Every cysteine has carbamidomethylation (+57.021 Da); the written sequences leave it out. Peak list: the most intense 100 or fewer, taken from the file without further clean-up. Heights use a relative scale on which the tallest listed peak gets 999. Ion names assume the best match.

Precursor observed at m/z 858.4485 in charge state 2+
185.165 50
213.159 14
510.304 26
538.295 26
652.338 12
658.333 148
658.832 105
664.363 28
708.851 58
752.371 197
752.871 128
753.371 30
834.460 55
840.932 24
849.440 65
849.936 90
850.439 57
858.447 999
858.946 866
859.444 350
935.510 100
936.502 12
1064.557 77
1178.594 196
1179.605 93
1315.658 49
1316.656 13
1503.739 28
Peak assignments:
ion	m/z
y6	664.363
y8 +GL	834.460
y9 +T	935.510
y10 +E	1064.557
y11 +N	1178.594
y12 +H	1315.658
y12^2	658.333
y13^2 +T	708.851
y14 +S	1503.739
y14^2	752.371
b2 +LV	213.159
b5 +STH	538.295
b6 +N	652.338
a2	185.165
a5	510.304
p-18^2	849.440
p-17^2	849.936
p^2	858.447
y12^2 M+1	658.832
y14^2 M+1	752.871
y14^2 M+2	753.371
p-17^2 M+1	850.439
p^2 M+1	858.946
p^2 M+2	859.444
y11 M+1	1179.605
y12 M+1	1316.656
Interpretation: LVSTHNETGLTSSLTR - 99%
Matched intensity: 99%; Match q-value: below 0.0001

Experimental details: The specimen is from Pseudomonas putida KT2440. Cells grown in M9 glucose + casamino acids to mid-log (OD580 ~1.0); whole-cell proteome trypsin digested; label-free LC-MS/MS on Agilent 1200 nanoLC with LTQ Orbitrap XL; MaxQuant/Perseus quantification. Proteolysis: trypsin. Instrument | LTQ Orbitrap XL.